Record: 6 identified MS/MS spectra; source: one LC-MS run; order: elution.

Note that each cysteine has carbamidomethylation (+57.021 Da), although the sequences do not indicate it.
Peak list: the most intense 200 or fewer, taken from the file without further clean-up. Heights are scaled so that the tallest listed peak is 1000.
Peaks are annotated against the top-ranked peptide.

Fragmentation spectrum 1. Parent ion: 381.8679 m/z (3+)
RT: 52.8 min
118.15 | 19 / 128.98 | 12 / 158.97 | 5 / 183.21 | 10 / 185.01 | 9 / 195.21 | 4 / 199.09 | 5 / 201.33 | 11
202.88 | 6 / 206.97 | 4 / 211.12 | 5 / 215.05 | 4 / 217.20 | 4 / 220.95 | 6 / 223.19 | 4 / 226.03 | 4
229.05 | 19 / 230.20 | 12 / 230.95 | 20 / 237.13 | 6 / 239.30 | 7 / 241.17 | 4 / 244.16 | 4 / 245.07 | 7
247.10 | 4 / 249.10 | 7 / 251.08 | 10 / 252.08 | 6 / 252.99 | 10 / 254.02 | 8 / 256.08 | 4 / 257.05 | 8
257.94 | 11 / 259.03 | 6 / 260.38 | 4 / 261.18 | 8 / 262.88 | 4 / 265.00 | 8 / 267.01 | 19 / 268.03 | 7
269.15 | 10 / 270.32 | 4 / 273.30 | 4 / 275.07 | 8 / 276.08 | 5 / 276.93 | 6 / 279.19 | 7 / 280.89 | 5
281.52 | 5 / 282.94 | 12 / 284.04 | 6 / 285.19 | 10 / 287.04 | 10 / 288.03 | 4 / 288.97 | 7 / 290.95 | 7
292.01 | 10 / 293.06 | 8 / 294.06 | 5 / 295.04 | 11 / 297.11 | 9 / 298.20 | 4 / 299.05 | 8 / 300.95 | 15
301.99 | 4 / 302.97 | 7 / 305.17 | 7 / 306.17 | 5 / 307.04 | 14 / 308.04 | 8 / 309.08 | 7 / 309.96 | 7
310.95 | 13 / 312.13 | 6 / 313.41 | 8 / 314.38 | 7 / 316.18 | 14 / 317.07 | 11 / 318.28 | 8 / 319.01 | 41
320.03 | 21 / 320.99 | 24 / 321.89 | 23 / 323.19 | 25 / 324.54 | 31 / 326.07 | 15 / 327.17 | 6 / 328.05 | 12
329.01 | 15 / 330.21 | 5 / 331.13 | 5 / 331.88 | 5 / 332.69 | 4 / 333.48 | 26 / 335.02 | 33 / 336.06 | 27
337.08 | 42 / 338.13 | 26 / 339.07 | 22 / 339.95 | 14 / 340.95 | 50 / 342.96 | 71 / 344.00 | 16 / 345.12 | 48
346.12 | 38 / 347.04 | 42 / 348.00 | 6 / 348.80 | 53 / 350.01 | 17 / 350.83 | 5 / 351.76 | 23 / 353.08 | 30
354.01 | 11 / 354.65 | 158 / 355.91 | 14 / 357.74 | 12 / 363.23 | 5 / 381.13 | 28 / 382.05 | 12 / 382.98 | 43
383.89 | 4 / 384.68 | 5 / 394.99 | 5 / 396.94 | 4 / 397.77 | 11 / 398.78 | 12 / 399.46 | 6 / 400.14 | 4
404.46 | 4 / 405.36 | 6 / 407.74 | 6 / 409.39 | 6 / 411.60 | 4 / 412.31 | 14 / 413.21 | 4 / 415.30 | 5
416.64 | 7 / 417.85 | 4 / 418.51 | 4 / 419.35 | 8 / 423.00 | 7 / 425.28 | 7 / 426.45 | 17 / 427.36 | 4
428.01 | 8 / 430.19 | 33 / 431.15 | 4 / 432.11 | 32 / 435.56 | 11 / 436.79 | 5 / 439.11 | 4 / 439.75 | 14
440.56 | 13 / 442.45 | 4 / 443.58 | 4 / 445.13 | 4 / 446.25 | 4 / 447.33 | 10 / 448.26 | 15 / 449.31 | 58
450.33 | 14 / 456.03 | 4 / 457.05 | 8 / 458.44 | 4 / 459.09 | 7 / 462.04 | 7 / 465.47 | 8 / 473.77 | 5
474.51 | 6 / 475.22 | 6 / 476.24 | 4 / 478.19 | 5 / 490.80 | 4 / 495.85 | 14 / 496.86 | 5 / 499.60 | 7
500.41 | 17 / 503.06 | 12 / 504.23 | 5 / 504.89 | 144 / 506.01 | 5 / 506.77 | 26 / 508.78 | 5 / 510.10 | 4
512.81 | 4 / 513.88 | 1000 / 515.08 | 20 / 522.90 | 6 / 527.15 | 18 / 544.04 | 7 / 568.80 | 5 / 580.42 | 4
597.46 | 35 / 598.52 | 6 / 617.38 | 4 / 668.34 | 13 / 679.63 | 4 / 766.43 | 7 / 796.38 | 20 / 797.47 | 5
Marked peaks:
230.95: b2
430.19: b4
513.88: b9²⁺
504.89: b9-H2O²⁺
431.15: b4 iso1
Suggested sequence: DDKAPKIEEV (99%)

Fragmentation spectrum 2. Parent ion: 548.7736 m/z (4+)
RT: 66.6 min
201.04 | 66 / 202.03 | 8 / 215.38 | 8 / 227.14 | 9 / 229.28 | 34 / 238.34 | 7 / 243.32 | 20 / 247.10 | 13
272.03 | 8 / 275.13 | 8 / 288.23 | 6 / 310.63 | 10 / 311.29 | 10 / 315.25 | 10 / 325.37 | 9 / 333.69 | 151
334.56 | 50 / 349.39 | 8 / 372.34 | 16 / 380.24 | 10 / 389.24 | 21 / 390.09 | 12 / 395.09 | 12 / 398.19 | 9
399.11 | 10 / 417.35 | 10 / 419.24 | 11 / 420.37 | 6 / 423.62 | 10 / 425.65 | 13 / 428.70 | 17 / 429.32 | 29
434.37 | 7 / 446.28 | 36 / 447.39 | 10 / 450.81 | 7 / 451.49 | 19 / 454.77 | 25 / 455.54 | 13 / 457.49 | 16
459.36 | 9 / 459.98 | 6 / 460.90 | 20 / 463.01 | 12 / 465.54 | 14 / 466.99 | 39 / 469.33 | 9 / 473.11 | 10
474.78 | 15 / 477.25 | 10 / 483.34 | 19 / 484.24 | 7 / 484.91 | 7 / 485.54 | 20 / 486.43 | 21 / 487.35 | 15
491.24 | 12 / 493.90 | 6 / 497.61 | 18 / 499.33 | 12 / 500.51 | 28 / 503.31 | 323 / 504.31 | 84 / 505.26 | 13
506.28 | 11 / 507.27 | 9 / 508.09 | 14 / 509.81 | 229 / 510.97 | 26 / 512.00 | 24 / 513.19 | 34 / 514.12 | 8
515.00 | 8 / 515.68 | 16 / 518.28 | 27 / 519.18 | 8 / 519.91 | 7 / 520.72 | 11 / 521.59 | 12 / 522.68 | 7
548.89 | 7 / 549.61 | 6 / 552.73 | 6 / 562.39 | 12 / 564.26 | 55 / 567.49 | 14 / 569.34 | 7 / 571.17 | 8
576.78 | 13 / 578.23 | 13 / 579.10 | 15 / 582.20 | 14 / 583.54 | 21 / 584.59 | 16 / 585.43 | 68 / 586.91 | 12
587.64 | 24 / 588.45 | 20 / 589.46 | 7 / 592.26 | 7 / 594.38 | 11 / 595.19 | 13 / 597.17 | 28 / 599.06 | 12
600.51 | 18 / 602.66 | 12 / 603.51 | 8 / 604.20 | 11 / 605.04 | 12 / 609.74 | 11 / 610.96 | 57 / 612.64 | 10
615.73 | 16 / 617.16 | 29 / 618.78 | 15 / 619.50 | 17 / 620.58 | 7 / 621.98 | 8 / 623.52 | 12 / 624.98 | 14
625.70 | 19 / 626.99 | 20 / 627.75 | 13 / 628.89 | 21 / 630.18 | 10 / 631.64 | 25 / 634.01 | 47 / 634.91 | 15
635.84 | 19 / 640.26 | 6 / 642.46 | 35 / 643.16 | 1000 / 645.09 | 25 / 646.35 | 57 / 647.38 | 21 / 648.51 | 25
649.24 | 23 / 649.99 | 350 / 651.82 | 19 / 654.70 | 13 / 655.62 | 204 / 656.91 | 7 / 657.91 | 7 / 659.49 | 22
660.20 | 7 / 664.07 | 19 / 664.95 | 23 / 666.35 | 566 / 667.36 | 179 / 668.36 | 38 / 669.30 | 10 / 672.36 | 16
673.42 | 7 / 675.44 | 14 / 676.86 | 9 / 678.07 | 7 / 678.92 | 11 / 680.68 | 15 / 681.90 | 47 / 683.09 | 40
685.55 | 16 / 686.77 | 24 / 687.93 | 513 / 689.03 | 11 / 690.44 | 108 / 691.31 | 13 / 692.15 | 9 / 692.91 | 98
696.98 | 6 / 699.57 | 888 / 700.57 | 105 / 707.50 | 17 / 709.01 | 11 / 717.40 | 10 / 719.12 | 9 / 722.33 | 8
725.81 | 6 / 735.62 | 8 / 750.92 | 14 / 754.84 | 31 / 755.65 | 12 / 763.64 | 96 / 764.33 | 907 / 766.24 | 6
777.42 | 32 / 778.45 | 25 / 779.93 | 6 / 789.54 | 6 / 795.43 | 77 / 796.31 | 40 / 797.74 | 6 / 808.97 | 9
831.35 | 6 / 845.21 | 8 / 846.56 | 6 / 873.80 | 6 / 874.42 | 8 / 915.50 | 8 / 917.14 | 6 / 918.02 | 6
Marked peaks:
446.28: y4
503.31: y5
666.35: y6
333.69: y6²⁺
795.43: y7
655.62: y17³⁺
229.28: b2
643.16: b11²⁺
699.57: b12²⁺
764.33: b13²⁺
509.81: b13³⁺
687.93: b18³⁺
777.42: y7-H2O
690.44: b12-H2O²⁺
447.39: y4 iso1
504.31: y5 iso1
667.36: y6 iso1
796.31: y7 iso1
Suggested sequence: DIGKEETREPEIEYGKDAL (99%)

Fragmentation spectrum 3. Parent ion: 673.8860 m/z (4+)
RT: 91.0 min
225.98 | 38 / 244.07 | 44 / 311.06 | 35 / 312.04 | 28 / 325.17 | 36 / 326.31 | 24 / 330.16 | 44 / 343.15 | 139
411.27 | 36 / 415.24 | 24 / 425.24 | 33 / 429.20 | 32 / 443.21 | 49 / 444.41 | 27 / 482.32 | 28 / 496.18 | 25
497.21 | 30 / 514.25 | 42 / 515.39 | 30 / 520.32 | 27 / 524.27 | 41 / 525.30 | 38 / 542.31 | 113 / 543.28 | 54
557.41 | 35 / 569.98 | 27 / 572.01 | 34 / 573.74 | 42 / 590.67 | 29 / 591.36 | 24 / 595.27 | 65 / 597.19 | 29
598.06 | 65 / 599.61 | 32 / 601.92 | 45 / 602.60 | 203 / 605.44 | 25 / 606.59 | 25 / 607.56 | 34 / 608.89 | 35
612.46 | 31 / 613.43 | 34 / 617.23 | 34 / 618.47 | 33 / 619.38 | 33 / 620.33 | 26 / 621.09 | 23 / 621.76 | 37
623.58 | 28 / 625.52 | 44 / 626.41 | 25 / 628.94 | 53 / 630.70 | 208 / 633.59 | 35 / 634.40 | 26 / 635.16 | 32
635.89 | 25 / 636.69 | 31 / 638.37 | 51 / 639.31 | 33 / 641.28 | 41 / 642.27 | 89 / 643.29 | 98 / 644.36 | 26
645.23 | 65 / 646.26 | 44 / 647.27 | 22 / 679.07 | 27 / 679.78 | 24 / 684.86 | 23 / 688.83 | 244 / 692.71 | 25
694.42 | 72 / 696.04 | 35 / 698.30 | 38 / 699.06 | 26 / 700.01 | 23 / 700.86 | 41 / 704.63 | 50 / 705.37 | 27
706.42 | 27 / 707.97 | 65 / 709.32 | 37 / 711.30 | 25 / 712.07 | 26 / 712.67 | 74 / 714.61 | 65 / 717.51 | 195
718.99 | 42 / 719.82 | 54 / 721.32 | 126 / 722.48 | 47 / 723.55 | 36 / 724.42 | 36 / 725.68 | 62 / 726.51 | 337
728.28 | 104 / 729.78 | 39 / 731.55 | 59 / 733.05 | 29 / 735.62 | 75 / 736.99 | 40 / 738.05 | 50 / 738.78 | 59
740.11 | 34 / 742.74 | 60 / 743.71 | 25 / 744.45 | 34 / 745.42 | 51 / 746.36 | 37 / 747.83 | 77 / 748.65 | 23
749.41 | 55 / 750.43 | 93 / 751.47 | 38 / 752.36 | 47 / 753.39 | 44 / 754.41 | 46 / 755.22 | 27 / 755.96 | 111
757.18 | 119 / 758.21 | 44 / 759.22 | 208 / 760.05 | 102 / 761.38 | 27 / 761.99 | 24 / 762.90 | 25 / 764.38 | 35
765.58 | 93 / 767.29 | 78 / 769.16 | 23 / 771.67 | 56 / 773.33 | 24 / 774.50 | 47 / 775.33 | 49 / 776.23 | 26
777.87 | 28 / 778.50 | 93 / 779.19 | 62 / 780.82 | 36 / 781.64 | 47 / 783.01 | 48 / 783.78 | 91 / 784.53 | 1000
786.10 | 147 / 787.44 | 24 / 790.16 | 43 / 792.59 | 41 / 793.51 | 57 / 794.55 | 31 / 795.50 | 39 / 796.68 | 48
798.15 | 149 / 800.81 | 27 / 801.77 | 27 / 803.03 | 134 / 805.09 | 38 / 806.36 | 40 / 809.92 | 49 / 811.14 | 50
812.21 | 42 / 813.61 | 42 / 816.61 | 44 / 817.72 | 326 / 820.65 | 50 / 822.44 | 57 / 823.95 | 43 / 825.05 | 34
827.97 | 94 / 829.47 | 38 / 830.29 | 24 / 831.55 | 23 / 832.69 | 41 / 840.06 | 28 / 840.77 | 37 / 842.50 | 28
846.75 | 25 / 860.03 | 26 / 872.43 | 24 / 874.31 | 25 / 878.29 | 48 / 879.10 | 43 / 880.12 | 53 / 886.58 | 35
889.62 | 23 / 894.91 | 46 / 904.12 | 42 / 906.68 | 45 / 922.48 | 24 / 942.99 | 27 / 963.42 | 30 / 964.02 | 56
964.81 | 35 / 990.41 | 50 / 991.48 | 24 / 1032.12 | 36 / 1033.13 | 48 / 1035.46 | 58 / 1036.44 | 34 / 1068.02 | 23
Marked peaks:
793.51: y8
630.70: y12²⁺
784.53: y22³⁺
343.15: b3
642.27: b6
688.83: b12²⁺
717.51: b13²⁺
757.18: b14-H2O²⁺ or b21³⁺
794.55: y8 iso1
Suggested sequence: DKVPTTYKLVCAGPLQKVVGLHLVG (99%)

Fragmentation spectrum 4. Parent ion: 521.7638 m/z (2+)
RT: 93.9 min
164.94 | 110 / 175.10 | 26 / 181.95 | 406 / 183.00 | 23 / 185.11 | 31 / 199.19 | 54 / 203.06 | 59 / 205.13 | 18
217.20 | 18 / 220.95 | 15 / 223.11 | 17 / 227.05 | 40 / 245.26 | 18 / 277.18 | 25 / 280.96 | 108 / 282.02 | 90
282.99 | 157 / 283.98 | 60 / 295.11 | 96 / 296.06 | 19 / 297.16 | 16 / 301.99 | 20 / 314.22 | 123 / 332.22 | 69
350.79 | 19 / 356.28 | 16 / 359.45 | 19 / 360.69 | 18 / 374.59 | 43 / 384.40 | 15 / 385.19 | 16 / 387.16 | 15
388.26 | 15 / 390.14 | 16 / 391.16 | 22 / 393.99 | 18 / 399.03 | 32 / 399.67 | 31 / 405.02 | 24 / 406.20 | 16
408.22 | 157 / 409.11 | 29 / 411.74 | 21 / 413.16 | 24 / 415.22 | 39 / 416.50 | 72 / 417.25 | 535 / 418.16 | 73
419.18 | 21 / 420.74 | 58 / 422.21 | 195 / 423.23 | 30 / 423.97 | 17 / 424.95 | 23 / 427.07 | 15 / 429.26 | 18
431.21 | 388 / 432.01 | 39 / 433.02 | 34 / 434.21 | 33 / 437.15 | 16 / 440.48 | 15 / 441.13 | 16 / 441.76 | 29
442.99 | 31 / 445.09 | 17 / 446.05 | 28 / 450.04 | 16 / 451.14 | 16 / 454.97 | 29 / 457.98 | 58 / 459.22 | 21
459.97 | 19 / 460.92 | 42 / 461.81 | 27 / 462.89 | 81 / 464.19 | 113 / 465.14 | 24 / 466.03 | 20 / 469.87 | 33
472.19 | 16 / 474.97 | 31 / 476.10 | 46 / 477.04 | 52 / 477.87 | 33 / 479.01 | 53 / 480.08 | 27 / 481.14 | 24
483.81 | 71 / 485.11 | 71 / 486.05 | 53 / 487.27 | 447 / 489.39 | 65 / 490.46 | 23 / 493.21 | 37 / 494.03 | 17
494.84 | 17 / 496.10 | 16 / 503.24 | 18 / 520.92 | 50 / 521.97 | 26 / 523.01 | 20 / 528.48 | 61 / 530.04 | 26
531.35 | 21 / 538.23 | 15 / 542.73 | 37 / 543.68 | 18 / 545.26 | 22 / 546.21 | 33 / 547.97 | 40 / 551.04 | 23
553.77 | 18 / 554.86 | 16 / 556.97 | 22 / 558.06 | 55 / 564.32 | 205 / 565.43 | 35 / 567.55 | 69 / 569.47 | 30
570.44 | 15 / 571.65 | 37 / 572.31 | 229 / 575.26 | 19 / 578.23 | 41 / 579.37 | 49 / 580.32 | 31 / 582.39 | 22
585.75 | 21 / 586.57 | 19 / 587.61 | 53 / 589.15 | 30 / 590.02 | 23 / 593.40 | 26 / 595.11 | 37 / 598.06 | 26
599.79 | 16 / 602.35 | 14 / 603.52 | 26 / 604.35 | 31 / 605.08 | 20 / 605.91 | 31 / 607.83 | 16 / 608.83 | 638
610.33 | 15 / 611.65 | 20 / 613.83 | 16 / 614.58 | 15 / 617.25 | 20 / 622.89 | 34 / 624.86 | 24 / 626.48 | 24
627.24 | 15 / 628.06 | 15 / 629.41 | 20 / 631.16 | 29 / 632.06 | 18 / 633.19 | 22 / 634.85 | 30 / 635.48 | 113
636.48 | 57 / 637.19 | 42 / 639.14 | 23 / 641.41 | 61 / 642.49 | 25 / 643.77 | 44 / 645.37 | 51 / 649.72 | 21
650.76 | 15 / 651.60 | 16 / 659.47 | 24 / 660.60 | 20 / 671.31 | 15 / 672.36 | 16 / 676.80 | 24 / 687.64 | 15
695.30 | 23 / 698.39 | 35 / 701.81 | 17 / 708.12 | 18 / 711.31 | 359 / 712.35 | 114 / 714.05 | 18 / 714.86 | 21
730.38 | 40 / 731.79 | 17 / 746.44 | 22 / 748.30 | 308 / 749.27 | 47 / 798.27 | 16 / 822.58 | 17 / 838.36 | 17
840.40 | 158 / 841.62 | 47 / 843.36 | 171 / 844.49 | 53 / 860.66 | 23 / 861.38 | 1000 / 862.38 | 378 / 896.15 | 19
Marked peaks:
181.95: y1
295.11: y2
408.22: y3
564.32: y4
711.31: y5
840.40: y6
464.19: y7²⁺
203.06: b2
748.30: b6
861.38: b7
431.21: b7²⁺
843.36: b7-H2O
409.11: y3 iso1
565.43: y4 iso1
712.35: y5 iso1
749.27: b6 iso1
844.49: b7-H2O iso1
862.38: b7 iso1
Suggested sequence: DSEFRLLY (99%)

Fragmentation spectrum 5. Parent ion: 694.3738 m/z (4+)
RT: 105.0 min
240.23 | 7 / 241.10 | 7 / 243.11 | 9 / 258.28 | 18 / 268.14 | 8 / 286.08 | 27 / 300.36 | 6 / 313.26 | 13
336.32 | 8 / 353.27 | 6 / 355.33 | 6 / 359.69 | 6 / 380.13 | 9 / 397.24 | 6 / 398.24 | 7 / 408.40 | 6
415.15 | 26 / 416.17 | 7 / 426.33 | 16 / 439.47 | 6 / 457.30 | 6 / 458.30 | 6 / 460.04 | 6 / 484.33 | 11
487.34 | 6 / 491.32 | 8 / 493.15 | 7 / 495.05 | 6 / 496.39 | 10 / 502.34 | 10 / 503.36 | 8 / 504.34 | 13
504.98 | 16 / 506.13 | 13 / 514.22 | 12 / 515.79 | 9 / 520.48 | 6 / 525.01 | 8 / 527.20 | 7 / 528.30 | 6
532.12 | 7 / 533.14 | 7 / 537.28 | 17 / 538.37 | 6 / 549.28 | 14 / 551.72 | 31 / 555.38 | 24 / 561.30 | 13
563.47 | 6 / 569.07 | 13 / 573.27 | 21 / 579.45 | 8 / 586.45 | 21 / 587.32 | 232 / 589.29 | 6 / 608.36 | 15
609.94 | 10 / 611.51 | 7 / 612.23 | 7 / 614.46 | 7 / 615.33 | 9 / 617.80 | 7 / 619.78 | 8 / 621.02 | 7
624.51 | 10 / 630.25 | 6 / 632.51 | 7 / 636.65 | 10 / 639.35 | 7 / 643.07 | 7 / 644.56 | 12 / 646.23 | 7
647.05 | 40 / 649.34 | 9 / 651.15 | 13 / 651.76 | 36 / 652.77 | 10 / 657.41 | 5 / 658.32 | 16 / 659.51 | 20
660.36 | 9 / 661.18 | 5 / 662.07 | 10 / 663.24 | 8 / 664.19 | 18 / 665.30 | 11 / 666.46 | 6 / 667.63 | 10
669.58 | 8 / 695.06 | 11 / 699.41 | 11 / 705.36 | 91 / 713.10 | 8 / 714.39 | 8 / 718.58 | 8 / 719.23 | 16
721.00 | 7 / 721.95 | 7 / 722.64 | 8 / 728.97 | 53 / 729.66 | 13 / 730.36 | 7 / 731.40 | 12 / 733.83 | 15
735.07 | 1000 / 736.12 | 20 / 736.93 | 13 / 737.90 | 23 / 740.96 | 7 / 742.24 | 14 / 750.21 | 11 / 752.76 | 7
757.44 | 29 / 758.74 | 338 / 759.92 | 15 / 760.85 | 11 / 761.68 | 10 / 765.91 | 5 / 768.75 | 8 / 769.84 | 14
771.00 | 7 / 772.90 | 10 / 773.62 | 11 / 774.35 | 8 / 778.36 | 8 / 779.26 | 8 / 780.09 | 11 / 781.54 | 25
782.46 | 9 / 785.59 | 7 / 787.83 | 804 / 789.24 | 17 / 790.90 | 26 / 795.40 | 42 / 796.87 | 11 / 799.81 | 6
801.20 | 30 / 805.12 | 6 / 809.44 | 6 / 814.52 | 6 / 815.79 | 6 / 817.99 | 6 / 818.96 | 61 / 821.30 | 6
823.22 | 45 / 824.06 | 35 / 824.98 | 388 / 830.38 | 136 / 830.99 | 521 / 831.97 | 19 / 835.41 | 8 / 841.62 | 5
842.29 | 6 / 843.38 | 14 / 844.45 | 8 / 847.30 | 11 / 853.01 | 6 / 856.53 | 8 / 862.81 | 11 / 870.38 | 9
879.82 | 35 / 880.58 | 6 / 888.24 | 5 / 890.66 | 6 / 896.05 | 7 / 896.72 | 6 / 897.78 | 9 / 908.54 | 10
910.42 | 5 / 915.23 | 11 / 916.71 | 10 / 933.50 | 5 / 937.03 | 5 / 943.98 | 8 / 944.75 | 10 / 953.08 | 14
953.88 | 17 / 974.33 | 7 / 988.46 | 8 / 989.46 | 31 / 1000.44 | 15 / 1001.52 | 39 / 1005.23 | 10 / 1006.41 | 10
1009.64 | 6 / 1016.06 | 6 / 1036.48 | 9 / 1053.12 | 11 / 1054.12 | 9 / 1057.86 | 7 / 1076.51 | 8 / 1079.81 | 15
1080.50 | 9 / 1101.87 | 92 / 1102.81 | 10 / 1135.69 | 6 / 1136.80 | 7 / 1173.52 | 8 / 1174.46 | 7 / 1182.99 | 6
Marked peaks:
823.22: y16²⁺
879.82: y17²⁺
1101.87: y21²⁺
735.07: y21³⁺
758.74: y22³⁺
787.83: y23³⁺
830.38: y24³⁺
286.08: b3
415.15: b4
573.27: b6
555.38: b6-H2O
989.46: a10
705.36: b21-H2O³⁺ or b21-NH3³⁺
416.17: b4 iso1
Suggested sequence: DGLESAPEAFIGMLQGKNSGKTIVKIA (99%)

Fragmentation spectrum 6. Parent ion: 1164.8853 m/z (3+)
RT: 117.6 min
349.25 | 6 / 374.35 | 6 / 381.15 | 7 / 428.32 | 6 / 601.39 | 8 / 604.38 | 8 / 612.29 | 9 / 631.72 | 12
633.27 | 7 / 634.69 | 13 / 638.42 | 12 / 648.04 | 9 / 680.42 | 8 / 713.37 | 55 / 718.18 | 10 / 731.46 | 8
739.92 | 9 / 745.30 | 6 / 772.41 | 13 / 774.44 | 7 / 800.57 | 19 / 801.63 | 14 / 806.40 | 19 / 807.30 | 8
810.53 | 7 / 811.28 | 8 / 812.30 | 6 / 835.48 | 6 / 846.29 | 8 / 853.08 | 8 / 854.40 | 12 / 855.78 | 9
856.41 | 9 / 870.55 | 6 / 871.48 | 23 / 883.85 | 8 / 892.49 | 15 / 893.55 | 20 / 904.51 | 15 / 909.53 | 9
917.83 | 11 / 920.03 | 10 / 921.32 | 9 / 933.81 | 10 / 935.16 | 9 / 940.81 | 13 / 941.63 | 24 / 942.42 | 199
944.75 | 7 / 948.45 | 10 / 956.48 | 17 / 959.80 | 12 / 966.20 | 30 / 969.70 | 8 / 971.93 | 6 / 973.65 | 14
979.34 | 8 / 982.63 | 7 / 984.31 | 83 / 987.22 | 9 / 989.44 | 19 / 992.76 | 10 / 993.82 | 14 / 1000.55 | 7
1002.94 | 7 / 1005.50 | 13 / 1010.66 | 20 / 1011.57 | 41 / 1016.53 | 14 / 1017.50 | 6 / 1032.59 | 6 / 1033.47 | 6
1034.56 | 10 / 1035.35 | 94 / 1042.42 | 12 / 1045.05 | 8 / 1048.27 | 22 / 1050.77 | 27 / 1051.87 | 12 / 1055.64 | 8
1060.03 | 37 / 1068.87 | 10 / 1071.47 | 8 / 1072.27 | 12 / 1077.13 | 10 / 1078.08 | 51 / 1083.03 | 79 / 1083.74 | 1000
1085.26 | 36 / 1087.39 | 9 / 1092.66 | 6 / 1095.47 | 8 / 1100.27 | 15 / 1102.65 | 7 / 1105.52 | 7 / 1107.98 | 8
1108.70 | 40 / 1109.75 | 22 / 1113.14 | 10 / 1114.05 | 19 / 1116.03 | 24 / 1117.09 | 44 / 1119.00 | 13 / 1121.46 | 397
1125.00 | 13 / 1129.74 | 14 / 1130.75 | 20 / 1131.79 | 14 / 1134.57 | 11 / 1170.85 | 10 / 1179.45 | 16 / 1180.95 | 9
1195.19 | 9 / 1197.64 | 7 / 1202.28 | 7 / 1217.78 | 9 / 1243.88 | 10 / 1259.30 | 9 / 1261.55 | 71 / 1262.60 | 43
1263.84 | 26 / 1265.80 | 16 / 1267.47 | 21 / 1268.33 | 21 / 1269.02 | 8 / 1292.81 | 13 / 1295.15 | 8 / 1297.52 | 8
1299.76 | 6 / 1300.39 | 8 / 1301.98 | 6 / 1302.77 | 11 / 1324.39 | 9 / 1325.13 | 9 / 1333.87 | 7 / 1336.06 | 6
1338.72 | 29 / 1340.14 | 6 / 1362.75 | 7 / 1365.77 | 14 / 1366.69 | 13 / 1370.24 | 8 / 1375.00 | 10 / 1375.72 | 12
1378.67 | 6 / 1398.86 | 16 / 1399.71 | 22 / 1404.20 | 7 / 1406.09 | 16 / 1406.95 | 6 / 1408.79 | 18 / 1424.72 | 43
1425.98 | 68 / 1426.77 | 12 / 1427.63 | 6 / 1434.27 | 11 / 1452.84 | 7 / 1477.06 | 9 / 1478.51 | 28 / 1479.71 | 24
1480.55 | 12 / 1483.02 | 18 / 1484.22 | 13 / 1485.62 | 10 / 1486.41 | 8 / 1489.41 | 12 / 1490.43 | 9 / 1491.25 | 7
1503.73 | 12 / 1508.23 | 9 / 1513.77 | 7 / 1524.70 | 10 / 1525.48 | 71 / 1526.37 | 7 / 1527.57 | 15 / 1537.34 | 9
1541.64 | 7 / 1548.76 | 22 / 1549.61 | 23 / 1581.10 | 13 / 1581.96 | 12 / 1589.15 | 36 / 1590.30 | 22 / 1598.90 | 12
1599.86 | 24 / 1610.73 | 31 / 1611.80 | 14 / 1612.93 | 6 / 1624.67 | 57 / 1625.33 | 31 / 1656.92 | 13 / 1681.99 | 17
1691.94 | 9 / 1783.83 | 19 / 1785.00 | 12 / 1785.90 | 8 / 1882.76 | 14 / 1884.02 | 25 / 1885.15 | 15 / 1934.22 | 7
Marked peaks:
1261.55: y12
1424.72: y13
1610.73: y14
1048.27: y19²⁺
1267.47: b12
942.42: b18²⁺
1035.35: b19²⁺
1262.60: y12 iso1
1611.80: y14 iso1
Suggested sequence: DPANPDSTEQVLMEAGQVWYPNSAFKTAQAIN (90%)

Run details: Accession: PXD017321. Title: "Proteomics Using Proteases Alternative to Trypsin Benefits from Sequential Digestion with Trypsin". The sample was taken from Schizosaccharomyces pombe OY26. The study compares proteases alternative to trypsin (elastase, AspN, GluC, chymotrypsin, proteinase K), alone or in sequential digestion with trypsin, for protein identification and sequence coverage in fission yeast whole cell lysates. The runs deposited here are replicate digests of one lysate with AspN or GluC. Sample details: strain: oy26; material: whole cell lysate; extract: in-gel digest with AspN. The protease used was Asp-N. Setup: LTQ Orbitrap Elite, CID. Fragment m/z values are accurate only to about 0.5.